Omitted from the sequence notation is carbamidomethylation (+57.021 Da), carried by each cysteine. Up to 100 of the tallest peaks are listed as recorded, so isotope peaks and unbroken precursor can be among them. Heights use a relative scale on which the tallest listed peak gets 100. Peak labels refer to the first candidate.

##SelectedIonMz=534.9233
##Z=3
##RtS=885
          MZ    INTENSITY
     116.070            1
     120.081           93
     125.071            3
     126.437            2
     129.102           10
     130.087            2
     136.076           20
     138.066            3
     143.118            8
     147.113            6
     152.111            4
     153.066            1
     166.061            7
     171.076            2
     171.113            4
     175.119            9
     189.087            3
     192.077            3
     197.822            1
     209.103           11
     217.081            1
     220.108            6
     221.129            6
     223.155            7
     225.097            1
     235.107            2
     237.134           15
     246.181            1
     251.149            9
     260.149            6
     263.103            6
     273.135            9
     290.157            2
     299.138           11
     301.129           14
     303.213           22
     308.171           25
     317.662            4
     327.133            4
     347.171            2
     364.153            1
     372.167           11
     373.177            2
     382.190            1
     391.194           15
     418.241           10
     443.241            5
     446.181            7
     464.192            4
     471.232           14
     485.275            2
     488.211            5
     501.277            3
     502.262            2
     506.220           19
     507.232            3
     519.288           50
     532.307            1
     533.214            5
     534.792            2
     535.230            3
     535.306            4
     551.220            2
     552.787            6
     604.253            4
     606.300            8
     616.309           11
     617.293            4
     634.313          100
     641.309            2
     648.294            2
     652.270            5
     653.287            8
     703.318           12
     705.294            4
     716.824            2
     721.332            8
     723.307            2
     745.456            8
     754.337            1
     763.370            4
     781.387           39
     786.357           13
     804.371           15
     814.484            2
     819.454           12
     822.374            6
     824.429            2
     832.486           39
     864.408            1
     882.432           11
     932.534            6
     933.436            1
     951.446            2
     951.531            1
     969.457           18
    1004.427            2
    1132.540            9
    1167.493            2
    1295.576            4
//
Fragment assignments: 147.113: y1 +K | 303.213: y2 +R | 152.111: y2^2 | 418.241: y3 +D | 519.288: y4 +T | 260.149: y4^2 | 634.313: y5 +D | 317.662: y5^2 | 781.387: y6 +F | 391.194: y6^2 | 882.432: y7 +T | 1132.540: y9 +YS | 1295.576: y10 +Y | 648.294: y10^2 | 716.824: y11^2 +H | 171.113: b2 +VA | 308.171: b3 +H | 471.232: b4 +Y | 721.332: b6 +YS | 822.374: b7 +T | 969.457: b8 +F | 129.102: y1-18 | 130.087: y1-17 | 501.277: y4-18 | 502.262: y4-17 | 616.309: y5-18 | 617.293: y5-17 | 763.370: y6-18 | 382.190: y6-18^2 | 864.408: y7-18 | 290.157: b3-18 | 703.318: b6-18 | 804.371: b7-18 | 951.446: b8-18 | 1167.493: b10-18 | 143.118: a2 | 443.241: a4 | 171.076: int ST-18 | 189.087: int ST | 209.103: int AH | 217.081: int DT | 235.107: int FD-28 | 263.103: int FD | 273.135: int HY-28 | 299.138: int YY-28 | 301.129: int HY | 327.133: int YY | 364.153: int TFD | 372.167: int AHY | 464.192: int HYY | 488.211: int DTDR | 535.230: int AHYY | 551.220: int HYYS | 120.081: imm F | 136.076: imm Y
Ranked matches:
1. VAHYYSTFDTDRK - high
Precursor error: +0.4 ppm
Backbone bonds with an ion: 10 of 12
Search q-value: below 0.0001
Protein: Nuclear transport factor 2 (SMACR_03394, A0A8S8ZU32)
Taxon: Sordaria macrospora
Precursor neutral mass: 1601.748 Da
Peptide ends: one end was not made by the enzyme

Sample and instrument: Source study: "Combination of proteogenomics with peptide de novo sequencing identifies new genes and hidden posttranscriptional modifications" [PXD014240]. Species of origin: Sordaria macrospora. Conditions of this sample: strain: R19027 (wild type); genotype: wild type; genome: PRJNA391581; material: mycelium; time: 7 days; medium: BMM liquid medium; method: trypsin digestion, pH 8. Proteolysis: trypsin.